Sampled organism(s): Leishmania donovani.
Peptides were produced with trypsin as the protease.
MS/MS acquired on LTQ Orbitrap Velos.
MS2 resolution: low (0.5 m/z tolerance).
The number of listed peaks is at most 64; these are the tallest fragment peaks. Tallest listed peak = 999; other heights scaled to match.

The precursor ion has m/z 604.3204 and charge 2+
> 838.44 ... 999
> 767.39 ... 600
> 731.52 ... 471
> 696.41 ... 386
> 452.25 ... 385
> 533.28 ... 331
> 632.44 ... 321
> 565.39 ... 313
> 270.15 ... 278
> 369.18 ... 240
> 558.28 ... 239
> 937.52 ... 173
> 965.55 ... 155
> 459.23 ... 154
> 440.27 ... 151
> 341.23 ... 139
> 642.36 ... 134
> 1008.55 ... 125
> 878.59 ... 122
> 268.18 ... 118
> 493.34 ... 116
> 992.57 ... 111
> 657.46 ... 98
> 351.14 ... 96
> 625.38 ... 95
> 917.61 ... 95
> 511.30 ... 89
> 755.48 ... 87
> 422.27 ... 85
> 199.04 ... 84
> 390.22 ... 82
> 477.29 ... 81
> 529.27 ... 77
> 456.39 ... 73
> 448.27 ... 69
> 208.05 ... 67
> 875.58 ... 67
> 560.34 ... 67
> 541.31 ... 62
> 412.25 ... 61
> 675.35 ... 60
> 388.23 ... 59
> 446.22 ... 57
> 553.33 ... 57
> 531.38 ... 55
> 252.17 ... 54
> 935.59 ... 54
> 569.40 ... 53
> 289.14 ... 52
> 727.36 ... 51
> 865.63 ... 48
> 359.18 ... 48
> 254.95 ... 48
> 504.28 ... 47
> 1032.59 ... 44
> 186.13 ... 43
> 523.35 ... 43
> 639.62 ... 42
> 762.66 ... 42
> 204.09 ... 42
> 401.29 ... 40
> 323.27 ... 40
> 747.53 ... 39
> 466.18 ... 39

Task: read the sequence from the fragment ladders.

Neutral mass 1206.626 Da (precursor m/z 604.3204, 2+).

Here is the y series, read from the C-terminus and starting from water plus a proton (19.018):
y2 204.09: +185.07 = a gap consistent with A + N, or G + K/Q
y4 446.22: +242.13 = a gap consistent with E + L/I, or K/Q + N
y5 533.28: +87.06 = S
y6 632.44: +99.16 = V
y7 731.52: +99.08 = V
y8 878.59: +147.07 = F
y9 935.59: +57.00 = G
y10 992.57: +56.98 = G
Delta (MH+ - last y): 215.06 = a gap consistent with K/Q + S, or N + T

We read the b series from the N-terminus, starting from a proton (1.007):
b? 477.29: +476.28 = an unassigned stretch
b? 675.35: +198.06 = a gap consistent with P + T, or V + V
b? 875.58: +200.23 = a gap consistent with A + E, or L/I + S, or T + V
MH+ less water exceeds the last b ion by 314.04, corresponding to a gap consistent with K/Q + W

The complement of y 446.22 lies 113.16 from b 875.58: L/I
The complement of y 204.09 lies 128.97 from b 875.58: E

The steps fix (215.06 Da)GGFVVSLE(185.07 Da), where a mass stands for residues that they leave open. L is written for L/I.

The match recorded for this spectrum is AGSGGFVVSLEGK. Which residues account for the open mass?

215.06: AGS, 215.091 by calculation
185.07: GK, 185.116 by calculation
The whole peptide comes to 1206.624 Da, against 1206.626 measured.

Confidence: confident, 99%
Explained peaks:
186.13,y2-H2O
204.09,y2
446.22,y4
459.23,b6-H2O
477.29,b6
533.28,y5
558.28,b7-H2O
632.44,y6
657.46,b8-H2O
675.35,b8
731.52,y7
875.58,b10
878.59,y8
917.61,y9-H2O
935.59,y9
992.57,y10